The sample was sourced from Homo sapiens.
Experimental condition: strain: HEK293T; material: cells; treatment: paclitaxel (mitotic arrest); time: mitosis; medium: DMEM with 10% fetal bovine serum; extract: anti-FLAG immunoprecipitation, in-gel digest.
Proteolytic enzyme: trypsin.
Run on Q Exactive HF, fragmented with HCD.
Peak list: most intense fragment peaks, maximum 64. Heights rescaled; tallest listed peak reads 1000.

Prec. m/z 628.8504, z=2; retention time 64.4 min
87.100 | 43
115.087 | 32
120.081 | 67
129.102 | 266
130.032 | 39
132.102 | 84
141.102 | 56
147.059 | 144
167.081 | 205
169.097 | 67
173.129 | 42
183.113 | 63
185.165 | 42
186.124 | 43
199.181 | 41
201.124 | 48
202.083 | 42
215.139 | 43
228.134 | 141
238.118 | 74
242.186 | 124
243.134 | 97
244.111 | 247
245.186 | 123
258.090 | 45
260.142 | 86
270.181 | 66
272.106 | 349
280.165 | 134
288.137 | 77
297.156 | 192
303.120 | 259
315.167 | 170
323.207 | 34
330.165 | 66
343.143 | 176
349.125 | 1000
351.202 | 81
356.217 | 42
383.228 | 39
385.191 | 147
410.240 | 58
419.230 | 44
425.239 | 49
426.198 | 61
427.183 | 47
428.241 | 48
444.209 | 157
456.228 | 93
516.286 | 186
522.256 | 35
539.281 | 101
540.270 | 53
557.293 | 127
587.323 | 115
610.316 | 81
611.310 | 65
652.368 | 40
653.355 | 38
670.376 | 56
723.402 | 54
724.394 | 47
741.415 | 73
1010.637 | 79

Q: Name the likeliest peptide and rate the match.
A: {"INSIEIAPC[Propionamide]LL": "fairly confident"}

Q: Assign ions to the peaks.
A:
y1	132.102
y2	245.186
y3	419.230
y4	516.286
y5	587.323
b2	228.134
b3	315.167
b5	557.293
b6	670.376
b7	741.415
b3-18	297.156
b4-18	410.240
b5-18	539.281
b5-17	540.270
b6-18	652.368
b6-17	653.355
b7-18	723.402
b7-17	724.394
int SIE	330.165
int APC[Propionamide]	343.143
int IEI	356.217
int PC[Propionamide]L	385.191
int NSIE	444.209
int IAPC[Propionamide]	456.228

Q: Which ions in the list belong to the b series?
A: b2, b3, b5, b6 and b7.

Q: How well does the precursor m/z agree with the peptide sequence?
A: The m/z should be 628.8496 in theory, so the error is +1.3 ppm.

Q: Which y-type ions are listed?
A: y1, y2, y3, y4 and y5.

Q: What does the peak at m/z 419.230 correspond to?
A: At m/z 419.230: y3, corresponding to the last 3 residues (CLL), charge 1+.